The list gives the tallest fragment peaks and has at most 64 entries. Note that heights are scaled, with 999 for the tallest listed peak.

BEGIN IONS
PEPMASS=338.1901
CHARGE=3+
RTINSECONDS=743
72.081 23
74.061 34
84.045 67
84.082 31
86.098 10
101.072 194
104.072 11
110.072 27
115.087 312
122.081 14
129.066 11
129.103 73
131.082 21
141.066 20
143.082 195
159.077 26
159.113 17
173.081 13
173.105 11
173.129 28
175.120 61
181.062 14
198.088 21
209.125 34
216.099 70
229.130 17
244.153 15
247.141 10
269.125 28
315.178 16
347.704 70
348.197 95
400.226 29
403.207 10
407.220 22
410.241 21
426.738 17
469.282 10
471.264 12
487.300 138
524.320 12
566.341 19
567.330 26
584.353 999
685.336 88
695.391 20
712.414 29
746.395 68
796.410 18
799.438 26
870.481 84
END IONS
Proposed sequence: AAASQPPSKR, probability 0.99
Formula: C42H73N15O14 | Theoretical neutral mass: 1011.5461 Da | Mass error: +2.3 ppm | Bonds covered: 7 of 9 | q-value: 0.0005 | Source protein: Splicing factor 3B subunit 1 (SF3B1, O75533) | Organism: Homo sapiens | Neutral mass: 1011.548 Da | Residues the ladder does not order: P7-K9
Fragment annotation:
* 175.12 = y1
* 487.30 = y4
* 244.15 = y4^2
* 584.35 = y5
* 712.41 = y6
* 799.44 = y7
* 400.23 = y7^2
* 870.48 = y8
* 471.26 = y9^2
* 143.08 = b2
* 469.28 = y4-18
* 566.34 = y5-18
* 567.33 = y5-17
* 695.39 = y6-17
* 347.70 = y6-18^2
* 348.20 = y6-17^2
* 426.74 = y8-18^2
* 115.09 = a2
* 131.08 = int AS-28
* 141.07 = int AS-18
* 159.08 = int AS
* 198.09 = int SQ-18
* 216.10 = int SQ
* 410.24 = int PPSK
* 84.05 = Imm-Q-17
* 84.08 = Imm-K-17
* 101.07 = Imm-Q

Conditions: The specimen is from Homo sapiens. The peptides were measured without protease digestion. The experiment used orbitrap as its mass spectrometer.